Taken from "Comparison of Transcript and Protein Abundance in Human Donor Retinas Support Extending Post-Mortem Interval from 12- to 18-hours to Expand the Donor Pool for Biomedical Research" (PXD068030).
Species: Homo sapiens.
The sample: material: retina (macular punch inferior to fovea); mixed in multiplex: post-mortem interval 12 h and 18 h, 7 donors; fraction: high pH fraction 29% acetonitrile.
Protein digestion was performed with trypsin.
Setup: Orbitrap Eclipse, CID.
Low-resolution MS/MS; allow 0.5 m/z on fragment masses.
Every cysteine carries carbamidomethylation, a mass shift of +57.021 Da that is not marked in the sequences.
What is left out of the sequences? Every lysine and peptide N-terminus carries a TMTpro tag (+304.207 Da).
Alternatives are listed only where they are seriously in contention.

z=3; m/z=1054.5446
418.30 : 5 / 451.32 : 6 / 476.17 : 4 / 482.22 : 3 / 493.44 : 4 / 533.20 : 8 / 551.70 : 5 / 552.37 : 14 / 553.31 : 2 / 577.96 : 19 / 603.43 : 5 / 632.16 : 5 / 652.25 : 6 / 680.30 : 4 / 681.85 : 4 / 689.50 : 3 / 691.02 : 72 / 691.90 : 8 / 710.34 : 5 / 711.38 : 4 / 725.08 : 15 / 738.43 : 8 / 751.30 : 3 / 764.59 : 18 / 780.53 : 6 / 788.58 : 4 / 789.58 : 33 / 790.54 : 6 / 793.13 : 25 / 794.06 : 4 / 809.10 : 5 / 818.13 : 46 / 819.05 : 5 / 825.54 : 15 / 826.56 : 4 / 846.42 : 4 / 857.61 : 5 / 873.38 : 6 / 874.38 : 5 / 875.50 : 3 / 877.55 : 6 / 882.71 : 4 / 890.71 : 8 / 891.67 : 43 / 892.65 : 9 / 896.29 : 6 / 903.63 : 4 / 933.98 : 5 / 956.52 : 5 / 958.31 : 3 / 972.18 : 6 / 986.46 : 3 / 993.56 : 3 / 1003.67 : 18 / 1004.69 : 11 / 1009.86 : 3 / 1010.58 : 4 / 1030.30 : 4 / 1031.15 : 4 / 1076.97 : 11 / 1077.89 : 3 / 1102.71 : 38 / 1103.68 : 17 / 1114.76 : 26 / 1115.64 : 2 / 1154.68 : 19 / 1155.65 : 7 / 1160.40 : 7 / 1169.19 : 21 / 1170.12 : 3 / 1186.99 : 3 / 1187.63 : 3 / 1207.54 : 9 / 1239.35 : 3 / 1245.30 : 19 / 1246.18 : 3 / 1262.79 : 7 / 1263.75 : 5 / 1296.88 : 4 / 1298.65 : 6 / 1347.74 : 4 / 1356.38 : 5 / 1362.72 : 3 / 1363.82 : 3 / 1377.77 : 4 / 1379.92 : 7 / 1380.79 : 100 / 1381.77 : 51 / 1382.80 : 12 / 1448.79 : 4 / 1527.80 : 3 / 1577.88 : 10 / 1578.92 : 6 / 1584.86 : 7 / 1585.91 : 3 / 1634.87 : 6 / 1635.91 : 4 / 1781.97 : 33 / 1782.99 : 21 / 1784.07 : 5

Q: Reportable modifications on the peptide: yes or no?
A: No, none.

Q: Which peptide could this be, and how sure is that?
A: LGQSVTLVCDAEGFPEPTMSWTK (0.99)

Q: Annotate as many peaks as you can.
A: 418.30 -> b1, 451.32 -> y1, 552.37 -> y2, 553.31 -> y2 iso1, 577.96 -> y7++, 603.43 -> b3, 691.02 -> y9++, 725.08 -> b11++, 738.43 -> y3, 764.59 -> y10++, 789.58 -> b5 or b12++, 793.13 -> y11++, 818.13 -> b13++, 825.54 -> y4, 826.56 -> y4 iso1, 857.61 -> y12++, 890.71 -> b6, 891.67 -> b14++, 956.52 -> y5, 1003.67 -> b7, 1102.71 -> b8, 1154.68 -> y7, 1155.65 -> y7 iso1, 1169.19 -> b19++, 1262.79 -> b9, 1263.75 -> b9 iso1, 1362.72 -> y9-H2O, 1377.77 -> b10, 1380.79 -> y9, 1381.77 -> y9 iso1, 1448.79 -> b11, 1527.80 -> y10, 1577.88 -> b12, 1578.92 -> b12 iso1, 1584.86 -> y11, 1585.91 -> y11 iso1, 1634.87 -> b13, 1635.91 -> b13 iso1, 1781.97 -> b14, 1782.99 -> b14 iso1

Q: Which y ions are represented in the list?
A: y1, y2, y3, y4, y5, y7, y9, y10, y11 and y12.

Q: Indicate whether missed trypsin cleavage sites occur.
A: No site was missed.

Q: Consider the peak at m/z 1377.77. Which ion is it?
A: The ion at m/z 1377.77 is b10, corresponding to the first 10 residues (LGQSVTLVCD), charge 1+.

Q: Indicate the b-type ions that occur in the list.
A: b1, b3, b6, b7, b8, b9, b10, b11, b12, b13, b14 and b19.